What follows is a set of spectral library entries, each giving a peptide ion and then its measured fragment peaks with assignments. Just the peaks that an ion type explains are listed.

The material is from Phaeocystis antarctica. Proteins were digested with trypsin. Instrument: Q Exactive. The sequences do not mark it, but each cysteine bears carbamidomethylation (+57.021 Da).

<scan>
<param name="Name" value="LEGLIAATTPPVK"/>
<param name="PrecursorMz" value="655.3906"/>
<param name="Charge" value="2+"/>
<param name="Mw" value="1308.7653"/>
<mz>102.055 129.102 130.086 147.113 215.139 243.133 282.144 300.155 343.233 385.243 413.240 440.286 713.414 784.456 897.531 1067.635</mz>
<intensity>0.238 0.814 0.331 0.515 0.897 0.527 0.074 0.615 0.078 0.287 0.073 1.000 0.195 0.456 0.242 0.074</intensity>
<ion>"imm E" "y1-H2O" "y1-NH3" "y1" "a2" "b2" "b3-H2O" "b3" "y3" "a4" "b4" "y4" "y7" "y8" "y9" "y11"</ion>
</scan>
Conf.: secure, 99%